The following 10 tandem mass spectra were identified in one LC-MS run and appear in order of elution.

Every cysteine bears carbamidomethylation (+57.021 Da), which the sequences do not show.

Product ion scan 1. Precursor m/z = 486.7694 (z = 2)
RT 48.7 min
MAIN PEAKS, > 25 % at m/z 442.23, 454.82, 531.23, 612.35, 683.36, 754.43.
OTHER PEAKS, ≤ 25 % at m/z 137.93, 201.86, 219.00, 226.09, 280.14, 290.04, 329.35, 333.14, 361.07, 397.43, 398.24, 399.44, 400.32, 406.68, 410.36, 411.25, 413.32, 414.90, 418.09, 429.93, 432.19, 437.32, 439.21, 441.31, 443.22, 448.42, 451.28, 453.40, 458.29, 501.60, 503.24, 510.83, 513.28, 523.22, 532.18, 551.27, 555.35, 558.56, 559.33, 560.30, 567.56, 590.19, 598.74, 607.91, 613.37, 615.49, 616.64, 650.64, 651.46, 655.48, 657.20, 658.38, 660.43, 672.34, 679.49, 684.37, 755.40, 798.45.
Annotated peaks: {"442.23": "y4", "555.35": "y5 +I", "612.35": "y6 +G", "683.36": "y7 +A", "754.43": "y8 +A", "451.28": "y9++ +M(ox)", "219.00": "b2 +AM(ox)", "290.04": "b3 +A", "361.07": "b4 +A", "418.09": "b5 +G", "531.23": "b6 +I", "798.45": "b9 +PGI", "513.28": "b6-H2O", "333.14": "a4", "503.24": "a6", "443.22": "y4 13C", "532.18": "b6 13C", "613.37": "y6 13C", "684.37": "y7 13C", "755.40": "y8 13C"}
Hits:
* AM(ox)AAGIPGIR	99%

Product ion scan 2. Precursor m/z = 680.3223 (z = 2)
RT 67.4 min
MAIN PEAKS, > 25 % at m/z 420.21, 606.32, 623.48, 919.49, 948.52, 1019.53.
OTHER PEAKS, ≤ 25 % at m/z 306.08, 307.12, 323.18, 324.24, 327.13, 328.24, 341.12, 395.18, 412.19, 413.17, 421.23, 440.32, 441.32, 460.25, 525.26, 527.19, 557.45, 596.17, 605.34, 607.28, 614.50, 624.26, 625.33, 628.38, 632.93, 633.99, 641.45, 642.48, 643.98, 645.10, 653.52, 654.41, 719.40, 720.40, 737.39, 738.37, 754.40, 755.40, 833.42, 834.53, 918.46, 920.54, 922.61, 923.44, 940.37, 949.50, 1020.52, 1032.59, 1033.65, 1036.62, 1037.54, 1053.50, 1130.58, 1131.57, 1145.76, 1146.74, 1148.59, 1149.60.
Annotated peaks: {"307.12": "y2 +CK", "420.21": "y3 +I", "606.32": "y4 +W", "719.40": "y5 +L", "833.42": "y6 +N", "948.52": "y7 +D", "1019.53": "y8 +A", "1148.59": "y9 +E", "623.48": "y10++ +P", "341.12": "b3 +NPE", "412.19": "b4 +A", "527.19": "b5 +D", "754.40": "b7 +NL", "940.37": "b8 +W", "1053.50": "b9 +I", "1130.58": "y9-H2O", "323.18": "b3-H2O", "395.18": "b4-NH3", "737.39": "b7-NH3", "923.44": "b8-NH3", "421.23": "y3 13C", "607.28": "y4 13C", "720.40": "y5 13C", "738.37": "b7-NH3 13C", "755.40": "b7 13C", "834.53": "y6 13C", "949.50": "y7 13C", "1020.52": "y8 13C", "1149.60": "y9 13C"}
Hits:
* NPEADNLWICK	99%

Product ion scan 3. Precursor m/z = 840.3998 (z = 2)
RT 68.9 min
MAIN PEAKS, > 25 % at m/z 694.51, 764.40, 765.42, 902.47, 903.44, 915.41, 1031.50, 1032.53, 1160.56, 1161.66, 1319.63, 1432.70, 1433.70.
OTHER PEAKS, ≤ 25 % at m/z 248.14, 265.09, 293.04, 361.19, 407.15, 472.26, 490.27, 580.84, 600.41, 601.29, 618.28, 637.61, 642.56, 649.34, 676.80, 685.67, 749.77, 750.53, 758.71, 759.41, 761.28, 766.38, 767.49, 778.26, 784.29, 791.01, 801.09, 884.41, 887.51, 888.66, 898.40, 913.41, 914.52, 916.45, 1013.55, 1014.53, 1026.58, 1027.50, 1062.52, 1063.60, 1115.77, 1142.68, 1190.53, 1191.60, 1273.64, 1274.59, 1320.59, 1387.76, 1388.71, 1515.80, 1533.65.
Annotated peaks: {"248.14": "y2 +TK", "361.19": "y3 +I", "490.27": "y4 +E", "618.28": "y5 +Q", "765.42": "y6 +F", "902.47": "y7 +H", "1031.50": "y8 +E", "1160.56": "y9 +E", "580.84": "y9++", "1273.64": "y10 +L", "637.61": "y10++", "1387.76": "y11 +N", "694.51": "y11++", "293.04": "b2 +YE", "407.15": "b3 +N", "649.34": "b5 +LE", "778.26": "b6 +E", "915.41": "b7 +H", "1062.52": "b8 +F", "1190.53": "b9 +Q", "1319.63": "b10 +E", "1432.70": "b11 +I", "1533.65": "b12 +T", "472.26": "y4-H2O", "600.41": "y5-H2O", "601.29": "y5-NH3", "884.41": "y7-H2O", "1013.55": "y8-H2O", "761.28": "b6-NH3", "898.40": "b7-NH3", "265.09": "a2", "766.38": "y6 13C", "903.44": "y7 13C", "916.45": "b7 13C", "1032.53": "y8 13C", "1063.60": "b8 13C", "1161.66": "y9 13C", "1191.60": "b9 13C", "1274.59": "y10 13C", "1320.59": "b10 13C", "1388.71": "y11 13C", "1433.70": "b11 13C"}
Hits:
* YENLEEHFQEITK	99%

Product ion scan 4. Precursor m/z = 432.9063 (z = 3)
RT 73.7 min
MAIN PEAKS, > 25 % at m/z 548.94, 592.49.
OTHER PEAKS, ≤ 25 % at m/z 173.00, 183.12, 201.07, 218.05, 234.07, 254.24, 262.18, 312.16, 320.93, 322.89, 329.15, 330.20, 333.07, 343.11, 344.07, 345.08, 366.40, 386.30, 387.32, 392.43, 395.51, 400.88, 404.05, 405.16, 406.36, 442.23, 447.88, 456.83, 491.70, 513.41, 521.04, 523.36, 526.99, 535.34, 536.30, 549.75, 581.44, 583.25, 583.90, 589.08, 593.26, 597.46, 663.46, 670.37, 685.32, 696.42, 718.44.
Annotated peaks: {"386.30": "y3 +PNR", "392.43": "y6++ +LFH", "513.41": "y8++ +LE", "548.94": "y9++ +A", "592.49": "y10++ +S", "201.07": "b2 +IS", "387.32": "y3 13C"}
Hits:
* ISALELFHPNR	99%

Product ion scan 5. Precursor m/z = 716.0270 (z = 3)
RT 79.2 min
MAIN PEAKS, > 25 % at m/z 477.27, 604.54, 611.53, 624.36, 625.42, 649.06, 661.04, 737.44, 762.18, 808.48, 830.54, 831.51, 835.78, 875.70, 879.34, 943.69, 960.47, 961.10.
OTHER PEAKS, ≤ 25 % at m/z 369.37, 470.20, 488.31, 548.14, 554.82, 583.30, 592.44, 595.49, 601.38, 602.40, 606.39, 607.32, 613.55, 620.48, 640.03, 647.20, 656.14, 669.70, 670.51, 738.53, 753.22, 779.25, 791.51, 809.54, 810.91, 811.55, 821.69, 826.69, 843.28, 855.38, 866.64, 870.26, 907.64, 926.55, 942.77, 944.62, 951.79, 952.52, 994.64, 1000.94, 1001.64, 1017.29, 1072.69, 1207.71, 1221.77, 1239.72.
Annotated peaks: {"477.27": "y4", "624.36": "y5 +F", "737.44": "y6 +L", "808.48": "y7 +A", "907.64": "y8 +V", "994.64": "y9 +S", "810.91": "y15++", "875.70": "y16++ +E", "960.47": "y18++ +GI", "1017.29": "y19++ +L", "1239.72": "b12", "620.48": "b12++", "762.18": "b15++ +VAL", "835.78": "b16++ +F", "879.34": "b17++ +S", "943.69": "b18++ +E", "1000.94": "b19++ +N", "606.39": "y5-H2O", "607.32": "y5-NH3", "791.51": "y7-NH3", "611.53": "b12-H2O++", "661.04": "b13-H2O++", "826.69": "b16-H2O++", "625.42": "y5 13C", "738.53": "y6 13C", "809.54": "y7 13C"}
Hits:
* ILGIETSHDDASVALFSENK	99%

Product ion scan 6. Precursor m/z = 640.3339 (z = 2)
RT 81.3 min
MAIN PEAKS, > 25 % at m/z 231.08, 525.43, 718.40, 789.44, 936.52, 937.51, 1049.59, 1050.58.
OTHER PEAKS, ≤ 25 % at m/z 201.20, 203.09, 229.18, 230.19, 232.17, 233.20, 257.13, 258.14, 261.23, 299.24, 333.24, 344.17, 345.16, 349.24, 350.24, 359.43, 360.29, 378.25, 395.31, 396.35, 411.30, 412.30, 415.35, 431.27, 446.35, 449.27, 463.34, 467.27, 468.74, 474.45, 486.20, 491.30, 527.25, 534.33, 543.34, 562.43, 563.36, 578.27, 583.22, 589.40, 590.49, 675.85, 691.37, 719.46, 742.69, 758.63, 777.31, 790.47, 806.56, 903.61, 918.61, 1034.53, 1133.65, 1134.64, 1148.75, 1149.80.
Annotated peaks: {"474.45": "y4", "589.40": "y5 +D", "718.40": "y6 +E", "789.44": "y7 +A", "395.31": "y7++", "936.52": "y8 +F", "468.74": "y8++", "1049.59": "y9 +I", "525.43": "y9++", "1148.75": "y10 +V", "231.08": "b2 +MV", "344.17": "b3 +I", "491.30": "b4 +F", "562.43": "b5 +A", "691.37": "b6 +E", "1034.53": "b9 +DDL", "1133.65": "b10 +V", "203.09": "a2", "463.34": "a4", "534.33": "a5", "563.36": "b5 13C", "590.49": "y5 13C", "719.46": "y6 13C", "790.47": "y7 13C", "937.51": "y8 13C", "1050.58": "y9 13C", "1134.64": "b10 13C", "1149.80": "y10 13C"}
Hits:
* MVIFAEDDLVK	99%

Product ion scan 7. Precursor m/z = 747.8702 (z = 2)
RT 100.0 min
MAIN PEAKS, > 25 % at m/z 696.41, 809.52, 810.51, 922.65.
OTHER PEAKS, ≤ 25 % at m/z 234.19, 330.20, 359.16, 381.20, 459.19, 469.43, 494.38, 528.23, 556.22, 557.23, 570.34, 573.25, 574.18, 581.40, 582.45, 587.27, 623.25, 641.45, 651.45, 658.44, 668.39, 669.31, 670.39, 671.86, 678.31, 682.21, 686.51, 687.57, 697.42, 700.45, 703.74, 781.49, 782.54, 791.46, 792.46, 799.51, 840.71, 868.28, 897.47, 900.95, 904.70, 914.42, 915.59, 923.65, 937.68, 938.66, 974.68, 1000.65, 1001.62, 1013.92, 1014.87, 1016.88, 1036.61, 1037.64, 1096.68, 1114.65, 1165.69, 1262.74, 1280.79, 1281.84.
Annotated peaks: {"234.19": "y2 +SK", "381.20": "y3 +F", "494.38": "y4 +I", "581.40": "y5 +S", "696.41": "y6 +D", "809.52": "y7 +L", "922.65": "y8 +L", "1036.61": "y9 +N", "1165.69": "y10 +E", "1280.79": "y11 +D", "330.20": "b3 +VDD", "459.19": "b4 +E", "573.25": "b5 +N", "686.51": "b6 +L", "799.51": "b7 +L", "914.42": "b8 +D", "1114.65": "b10 +SI", "791.46": "y7-H2O", "904.70": "y8-H2O", "1262.74": "y11-H2O", "556.22": "b5-NH3", "668.39": "b6-H2O", "669.31": "b6-NH3", "781.49": "b7-H2O", "782.54": "b7-NH3", "897.47": "b8-NH3", "1096.68": "b10-H2O", "557.23": "b5-NH3 13C", "582.45": "y5 13C", "670.39": "b6-NH3 13C", "687.57": "b6 13C", "697.42": "y6 13C", "810.51": "y7 13C", "923.65": "y8 13C", "1037.64": "y9 13C", "1281.84": "y11 13C"}
Hits:
* VDDENLLDSIFSK	99%

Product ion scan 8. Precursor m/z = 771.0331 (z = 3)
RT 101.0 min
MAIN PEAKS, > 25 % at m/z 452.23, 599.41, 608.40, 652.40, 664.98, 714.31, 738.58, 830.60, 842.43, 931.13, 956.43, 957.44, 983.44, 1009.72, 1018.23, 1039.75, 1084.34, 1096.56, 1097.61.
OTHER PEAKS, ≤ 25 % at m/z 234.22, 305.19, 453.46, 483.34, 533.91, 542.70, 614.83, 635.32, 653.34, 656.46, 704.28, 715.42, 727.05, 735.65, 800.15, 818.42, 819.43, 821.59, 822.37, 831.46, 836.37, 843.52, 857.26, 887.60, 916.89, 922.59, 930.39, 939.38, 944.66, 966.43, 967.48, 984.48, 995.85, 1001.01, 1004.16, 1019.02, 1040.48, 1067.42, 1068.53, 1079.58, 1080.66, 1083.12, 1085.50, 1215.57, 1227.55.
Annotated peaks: {"234.22": "y2 +SK", "305.19": "y3 +A", "452.23": "y4 +F", "714.31": "y6 +DF", "842.43": "y7 +Q", "956.43": "y8 +N", "542.70": "y9++ +Q", "1215.57": "y10 +M", "608.40": "y10++", "664.98": "y11++ +L", "738.58": "y12++ +F", "830.60": "y14++ +PS", "887.60": "y15++ +N", "944.66": "y16++ +N", "1018.23": "y17++ +F", "652.40": "b5", "836.37": "b7 +PS", "983.44": "b8 +F", "1096.56": "b9 +L", "1227.55": "b10 +M", "735.65": "b12++ +QN", "930.39": "b15++ +QDF", "1004.16": "b16++ +F", "1039.75": "b17++ +A", "1083.12": "b18++ +S", "939.38": "y8-NH3", "1067.42": "y9-NH3", "533.91": "y9-H2O++", "818.42": "b7-H2O", "966.43": "b8-NH3", "599.41": "y5 or y10-H2O++", "653.34": "b5 13C", "715.42": "y6 13C", "843.52": "y7 13C", "957.44": "y8 13C", "967.48": "b8-NH3 13C", "984.48": "b8 13C", "1068.53": "y9-NH3 13C", "1097.61": "b9 13C"}
Hits:
* IYFNNPSFLMQNQDFFASK	99%

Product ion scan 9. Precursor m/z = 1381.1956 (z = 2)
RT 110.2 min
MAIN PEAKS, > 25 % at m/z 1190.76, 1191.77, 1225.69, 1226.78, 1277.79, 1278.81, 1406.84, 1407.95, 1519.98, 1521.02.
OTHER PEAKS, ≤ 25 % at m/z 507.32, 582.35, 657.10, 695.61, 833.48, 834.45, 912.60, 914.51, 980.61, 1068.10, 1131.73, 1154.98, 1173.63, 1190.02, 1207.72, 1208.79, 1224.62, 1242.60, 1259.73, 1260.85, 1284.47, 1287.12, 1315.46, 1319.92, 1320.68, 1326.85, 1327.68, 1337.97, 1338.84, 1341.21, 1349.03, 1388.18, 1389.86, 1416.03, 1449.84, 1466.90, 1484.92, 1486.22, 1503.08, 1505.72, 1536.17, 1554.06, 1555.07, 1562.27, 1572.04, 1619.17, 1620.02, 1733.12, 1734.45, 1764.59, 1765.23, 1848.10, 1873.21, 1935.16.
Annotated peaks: {"507.32": "y4", "833.48": "y7 +NIV", "980.61": "y8 +F", "1190.76": "y10 +PI", "1277.79": "y11 +S", "1406.84": "y12 +E", "1519.98": "y13 +I", "1619.17": "y14 +V", "1733.12": "y15 +N", "1848.10": "y16 +D", "1935.16": "y17 +S", "914.51": "b9", "1242.60": "b12 +DNV", "1484.92": "b14 +IE", "1572.04": "b15 +S", "1173.63": "y10-NH3", "1259.73": "y11-H2O", "1260.85": "y11-NH3", "1389.86": "y12-NH3", "582.35": "b6-NH3", "695.61": "b7-NH3", "1224.62": "b12-H2O", "1225.69": "b12-NH3", "1337.97": "b13-H2O", "1338.84": "b13-NH3", "1466.90": "b14-H2O", "1554.06": "b15-H2O", "1327.68": "a13", "1191.77": "y10 13C", "1226.78": "b12-NH3 13C", "1278.81": "y11 13C", "1407.95": "y12 13C", "1521.02": "y13 13C", "1555.07": "b15-H2O 13C", "1620.02": "y14 13C"}
Hits:
* QAATNIIDSDNVIESPIFNIVNMDK	90%

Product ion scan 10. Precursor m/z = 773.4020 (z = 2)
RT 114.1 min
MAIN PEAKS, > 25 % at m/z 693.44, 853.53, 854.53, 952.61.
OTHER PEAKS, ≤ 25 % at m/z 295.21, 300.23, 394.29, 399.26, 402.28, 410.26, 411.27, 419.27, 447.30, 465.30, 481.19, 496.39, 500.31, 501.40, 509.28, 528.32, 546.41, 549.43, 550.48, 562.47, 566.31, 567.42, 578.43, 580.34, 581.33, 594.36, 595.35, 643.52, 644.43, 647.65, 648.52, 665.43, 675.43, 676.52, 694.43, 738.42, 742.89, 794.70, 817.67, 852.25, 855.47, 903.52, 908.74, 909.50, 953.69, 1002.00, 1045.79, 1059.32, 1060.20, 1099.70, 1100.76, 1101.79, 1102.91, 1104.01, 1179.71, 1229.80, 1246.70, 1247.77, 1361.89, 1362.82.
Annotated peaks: {"643.52": "y5", "853.53": "y7 +PI", "952.61": "y8 +V", "1099.70": "y9 +F", "1246.70": "y10 +F", "1361.89": "y11 +D", "300.23": "b3 +ALD", "447.30": "b4 +F", "594.36": "b5 +F", "693.44": "b6 +V", "1179.71": "b10", "675.43": "b6-H2O", "419.27": "a4", "566.31": "a5", "665.43": "a6", "595.35": "b5 13C", "644.43": "y5 13C", "676.52": "b6-H2O 13C", "694.43": "b6 13C", "854.53": "y7 13C", "953.69": "y8 13C", "1100.76": "y9 13C"}
Hits:
* ALDFFVPIFEGYK	99%

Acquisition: The study's record names Mesomycoplasma hyopneumoniae 232 and Mycoplasma feriruminatoris. Recorded for this sample: strain: 232; material: cells; medium: Hayflick medium without glucose with 0.5% sodium pyruvate; time: 48 h growth. For digestion, trypsin was used. Acquired on LTQ Orbitrap Velos with CID. Fragments were measured at unit resolution, so match them within 0.5 m/z.